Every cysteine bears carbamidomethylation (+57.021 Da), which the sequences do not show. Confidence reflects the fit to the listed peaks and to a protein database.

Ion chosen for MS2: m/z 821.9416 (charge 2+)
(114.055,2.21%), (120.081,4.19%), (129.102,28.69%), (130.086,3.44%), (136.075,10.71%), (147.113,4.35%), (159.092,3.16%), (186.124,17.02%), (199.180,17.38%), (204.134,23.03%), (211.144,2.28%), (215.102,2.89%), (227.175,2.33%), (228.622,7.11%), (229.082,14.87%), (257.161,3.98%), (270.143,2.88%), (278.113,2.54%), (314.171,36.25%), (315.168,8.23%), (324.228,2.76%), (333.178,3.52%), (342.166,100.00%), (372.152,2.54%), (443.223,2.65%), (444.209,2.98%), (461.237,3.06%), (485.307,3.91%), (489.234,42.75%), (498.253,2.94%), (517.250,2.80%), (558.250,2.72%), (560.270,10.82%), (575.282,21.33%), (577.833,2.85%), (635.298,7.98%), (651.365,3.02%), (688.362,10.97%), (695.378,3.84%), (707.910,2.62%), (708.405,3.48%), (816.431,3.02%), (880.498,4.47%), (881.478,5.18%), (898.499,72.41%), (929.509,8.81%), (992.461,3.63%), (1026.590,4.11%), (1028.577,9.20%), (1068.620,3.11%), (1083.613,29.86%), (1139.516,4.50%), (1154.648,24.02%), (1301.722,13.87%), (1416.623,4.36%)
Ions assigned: 147.113 y1 +K; 204.134 y2 +G; 333.178 y3 +E; 461.237 y4 +Q; 575.282 y5 +N; 688.362 y6 +I; 898.499 y8 +PL; 1026.590 y9 +K; 1083.613 y10 +G; 1154.648 y11 +A; 577.833 y11++; 1301.722 y12 +F; 651.365 y12++; 707.910 y13++ +L; 114.055 b1 +[+42.0106]-A; 229.082 b2 +D; 342.166 b3 +L; 489.234 b4 +F; 560.270 b5 +A; 1068.620 b10; 129.102 y1-H2O; 130.086 y1-NH3; 186.124 y2-H2O; 315.168 y3-H2O; 443.223 y4-H2O; 444.209 y4-NH3; 558.250 y5-NH3; 880.498 y8-H2O; 881.478 y8-NH3; 314.171 a3; 199.180 internal-LI-CO; 211.144 internal-PL; 227.175 internal-LI; 257.161 internal-AGK; 324.228 internal-PLI; 372.152 internal-NQE; 120.081 imm F; 708.405 y13++ isotope
Suggested sequence: [+42.0106]-ADLFAGKPLINQEGK (99%)
Mods: acetylation on the N-terminus
Monoisotopic mass: 1641.8726 Da
From protein: Thioredoxin domain-containing protein (C35B1.5, O45060)
Position in protein: 2-16
Species: Caenorhabditis elegans
Order not shown by the fragments: P8-L9
Another precursor seems to contribute: VDLSTVVLSPM[+15.9949]PGAIK, charge 2, m/z 821.96; its peaks: 215.102 b2; 485.307 y5; 816.431 y8; 929.509 y9; 1028.577 y10

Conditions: The sample was obtained from Caenorhabditis elegans. The sample: material: whole animals, neuronal proteins labelled by TurboID; genotype: pkc-1(nj3) loss of function; pan-neuronal TurboID; time: young adult; extract: streptavidin-enriched proteins, total peptides. The enzyme used for digestion was trypsin. Instrument: Q Exactive HF; fragmentation: HCD.